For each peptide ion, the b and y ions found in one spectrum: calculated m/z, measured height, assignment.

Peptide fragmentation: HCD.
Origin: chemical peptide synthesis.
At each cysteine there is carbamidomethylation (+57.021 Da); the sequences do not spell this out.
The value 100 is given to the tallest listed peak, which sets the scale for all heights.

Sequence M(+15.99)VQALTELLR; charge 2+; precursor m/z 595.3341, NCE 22
    175.119  14 <y1>
    247.111  74 <b2>
    288.203  13 <y2>
    372.734  1 <y6++>
    375.170  47 <b3>
    401.287  11 <y3>
    446.207  33 <b4>
    472.282  13 <y8++>
    521.816  2 <y9++>
    530.330  18 <y4>
    559.291  26 <b5>
    631.377  66 <y5>
    660.339  8 <b6>
    744.461  44 <y6>
    789.381  3 <b7>
    815.499  72 <y7>
    902.465  6 <b8>
    943.557  100 <y8>
    1015.549  4 <b9>
    1042.625  5 <y9>

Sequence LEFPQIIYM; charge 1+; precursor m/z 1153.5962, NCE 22
    390.202  2 <b3>
    615.314  20 <b5>
    728.398  85 <b6>
    764.401  57 <y6>
    841.482  100 <b7>
    911.470  26 <y7>
    1004.545  50 <b8>

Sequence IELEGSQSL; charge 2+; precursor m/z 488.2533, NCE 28
    132.102  77 <y1>
    243.134  95 <b2>
    733.373  100 <y7>
    844.405  54 <b8>
    862.415  57 <y8>

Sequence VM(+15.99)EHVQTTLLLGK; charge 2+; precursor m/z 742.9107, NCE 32
    147.113  25 <y1>
    204.134  100 <y2>
    247.111  13 <b2>
    317.218  61 <y3>
    376.154  8 <b3>
    430.302  21 <y4>
    471.721  12 <b8++>
    513.213  24 <b4>
    528.263  9 <b9++>
    543.386  7 <y5>
    555.338  30 <y10++>
    612.281  21 <b5>
    619.859  13 <y11++>
    644.434  4 <y6>
    693.376  18 <y12++>
    740.340  15 <b6>
    745.482  16 <y7>
    841.387  9 <b7>
    873.540  30 <y8>
    942.435  18 <b8>
    972.609  31 <y9>
    1055.519  41 <b9>
    1109.668  11 <y10>
    1168.603  39 <b10>
    1238.710  15 <y11>
    1281.687  11 <b11>

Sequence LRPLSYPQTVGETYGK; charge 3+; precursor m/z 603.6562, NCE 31
    147.113  4 <y1>
    204.134  10 <y2>
    270.192  7 <b2>
    284.184  1 <b5++>
    365.716  3 <b6++>
    367.198  10 <y3>
    377.193  2 <y7++>
    414.242  6 <b7++>
    468.245  11 <y4>
    478.272  2 <b8++>
    480.329  3 <b4>
    528.795  4 <b9++>
    540.272  19 <y10++>
    567.361  27 <b5>
    597.288  5 <y5>
    654.309  49 <y6>
    730.425  100 <b6>
    753.378  22 <y7>
    854.425  37 <y8>
    955.536  9 <b8>
    982.484  7 <y9>
    1056.584  3 <b9>
    1079.537  7 <y10>

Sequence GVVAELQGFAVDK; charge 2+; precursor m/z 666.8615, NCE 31
    147.113  100 <y1>
    157.097  55 <b2>
    256.166  73 <b3>
    262.140  33 <y2>
    327.203  57 <b4>
    432.245  21 <y4>
    456.245  25 <b5>
    636.335  85 <y6>
    764.394  60 <y7>
    877.478  58 <y8>
    1006.520  72 <y9>
    1071.583  61 <b11>
    1077.557  75 <y10>

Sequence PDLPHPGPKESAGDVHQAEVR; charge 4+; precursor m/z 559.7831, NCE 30
    175.119  2 <y1>
    213.087  23 <b2>
    274.187  8 <y2>
    326.171  7 <b3>
    357.682  1 <b7++>
    370.196  10 <y6++>
    419.730  20 <y7++>
    474.267  6 <y4>
    508.258  3 <y14+++>
    527.266  3 <y15+++>
    534.777  1 <b10++>
    541.273  3 <y10++>
    545.602  2 <b16+++>
    559.617  35 <y16+++>
    560.283  100 <b5>
    584.789  2 <y11++>
    588.288  2 <b17+++>
    602.326  15 <y5>
    605.303  7 <y17+++>
    637.654  20 <y18+++>
    649.310  2 <y12++>
    654.982  3 <b19+++>
    675.348  7 <y19+++>
    699.836  11 <b14++>
    713.358  2 <y13++>
    713.691  17 <y20+++>
    714.357  13 <b7>
    739.385  4 <y6>
    749.370  4 <b15++>
    761.884  3 <y14++>
    790.395  4 <y15++>
    838.921  17 <y16++>

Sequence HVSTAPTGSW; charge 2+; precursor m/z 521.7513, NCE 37
    205.097  100 <y1>
    237.135  80 <b2>
    292.129  40 <y2>
    297.156  3 <b6++>
    324.167  11 <b3>
    347.680  2 <b7++>
    349.151  2 <y3>
    425.214  13 <b4>
    496.251  88 <b5>
    547.251  14 <y5>
    593.304  3 <b6>
    694.352  6 <b7>
    751.373  10 <b8>
    838.405  9 <b9>

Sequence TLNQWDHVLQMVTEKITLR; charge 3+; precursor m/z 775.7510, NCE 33
    175.119  19 <y1>
    215.139  35 <b2>
    288.203  6 <y2>
    315.719  6 <y5++>
    329.182  8 <b3>
    380.240  3 <y6++>
    389.251  17 <y3>
    430.764  18 <y7++>
    448.206  2 <b7++>
    457.241  7 <b4>
    480.298  12 <y8++>
    497.741  3 <b8++>
    502.335  31 <y4>
    545.818  8 <y9++>
    554.283  6 <b9++>
    618.312  22 <b10++>
    630.430  32 <y5>
    643.320  2 <b5>
    666.389  9 <y11++>
    683.832  2 <b11++>
    715.924  6 <y12++>
    759.472  29 <y6>
    784.453  25 <y13++>
    841.967  22 <y14++>
    860.520  100 <y7>
    895.406  8 <b7>
    935.006  30 <y15++>
    959.588  36 <y8>
    994.474  14 <b8>
    999.035  9 <y16++>
    1019.525  2 <b17++>
    1056.057  46 <y17++>
    1090.629  29 <y9>
    1107.558  14 <b9>
    1218.688  18 <y10>
    1235.617  18 <b10>
    1331.771  21 <y11>
    1366.657  10 <b11>
    1430.840  6 <y12>
    1465.726  2 <b12>

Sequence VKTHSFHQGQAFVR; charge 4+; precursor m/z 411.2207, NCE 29
    175.119  33 <y1>
    211.132  9 <y3++>
    228.171  7 <b2>
    233.642  6 <b4++>
    246.650  5 <y4++>
    274.187  76 <y2>
    322.503  11 <b8+++>
    329.218  2 <b3>
    341.510  22 <b9+++>
    384.197  25 <b10+++>
    392.868  10 <y10+++>
    403.219  9 <y7++>
    407.876  2 <b11+++>
    419.222  37 <b7++>
    421.256  100 <y3>
    438.555  9 <y11+++>
    471.749  13 <y8++>
    472.237  38 <y12+++>
    483.251  11 <b8++>
    492.293  96 <y4>
    511.762  34 <b9++>
    514.936  63 <y13+++>
    545.283  6 <y9++>
    575.791  44 <b10++>
    588.799  22 <y10++>
    611.310  20 <b11++>
    620.352  15 <y5>
    657.329  12 <y11++>
    677.373  27 <y6>
    707.852  9 <y12++>
    805.432  9 <y7>
    837.437  3 <b7>
    942.490  2 <y8>

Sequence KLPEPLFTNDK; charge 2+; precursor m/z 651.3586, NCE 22
    147.113  3 <y1>
    242.186  41 <b2>
    262.140  1 <y2>
    339.239  1 <b3>
    376.183  1 <y3>
    417.721  4 <y7++>
    468.282  8 <b4>
    477.230  2 <y4>
    482.243  1 <y8++>
    530.769  86 <y9++>
    578.306  1 <b10++>
    587.311  34 <y10++>
    624.299  3 <y5>
    678.419  1 <b6>
    737.383  1 <y6>
    825.487  1 <b7>
    834.436  28 <y7>
    926.535  1 <b8>
    963.478  3 <y8>
    1040.578  1 <b9>
    1060.531  100 <y9>
    1155.604  3 <b10>
    1173.615  12 <y10>

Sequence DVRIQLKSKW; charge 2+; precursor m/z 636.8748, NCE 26
    205.097  2 <y1>
    215.103  1 <b2>
    333.192  7 <y2>
    371.204  1 <b3>
    420.224  9 <y3>
    427.266  1 <b7++>
    470.782  4 <b8++>
    484.288  1 <b4>
    529.827  2 <y8++>
    534.830  100 <b9++>
    548.319  3 <y4>
    579.361  53 <y9++>
    612.346  3 <b5>
    661.403  1 <y5>
    725.430  5 <b6>
    789.462  1 <y6>
    853.525  17 <b7>
    902.546  1 <y7>
    940.557  7 <b8>
    1068.652  1 <b9>

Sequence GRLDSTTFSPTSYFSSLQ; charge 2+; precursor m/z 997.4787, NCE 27
    147.076  60 <y1>
    214.130  2 <b2>
    260.160  49 <y2>
    347.193  14 <y3>
    434.225  24 <y4>
    442.241  9 <b4>
    529.273  4 <b5>
    581.293  26 <y5>
    582.288  4 <b11++>
    625.804  3 <b12++>
    630.321  11 <b6>
    707.336  16 <b13++>
    731.368  18 <b7>
    744.356  11 <y6>
    780.870  21 <b14++>
    824.386  10 <b15++>
    831.388  6 <y7>
    867.902  9 <b16++>
    878.437  64 <b8>
    924.444  9 <b17++>
    965.469  100 <b9>
    1029.489  47 <y9>
    1116.521  24 <y10>
    1163.569  17 <b11>
    1250.601  22 <b12>
    1263.589  4 <y11>
    1413.664  30 <b13>
    1560.733  21 <b14>
    1647.765  9 <b15>
    1734.797  7 <b16>
    1847.881  3 <b17>